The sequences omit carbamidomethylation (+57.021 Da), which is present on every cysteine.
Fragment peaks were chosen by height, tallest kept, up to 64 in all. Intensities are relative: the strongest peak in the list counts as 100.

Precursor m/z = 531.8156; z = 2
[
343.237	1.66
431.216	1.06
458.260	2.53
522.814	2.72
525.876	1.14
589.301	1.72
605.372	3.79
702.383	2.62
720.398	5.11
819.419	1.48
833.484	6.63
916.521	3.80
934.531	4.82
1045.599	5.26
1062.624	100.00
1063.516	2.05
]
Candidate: KTLDMIK[hydroxyisobutyryl]K 85%
PTMs: hydroxyisobutyrylation on K7; Error: +1.1 ppm; Species: Mus musculus; Neutral mass: 1061.617 Da
Matched peaks:
1062.624	precursor
833.484	y6
720.398	y5
934.531	y7
916.521	b7
605.372	y4
522.814	precursor-H2O 2+
702.383	b6
458.260	b4
589.301	b5
343.237	b3

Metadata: Sample: Mus musculus. Digestion was done with trypsin. The spectra were recorded on timsTOF Pro. Processing: isotope clusters collapsed and converted to charge 1; other peaks left as measured.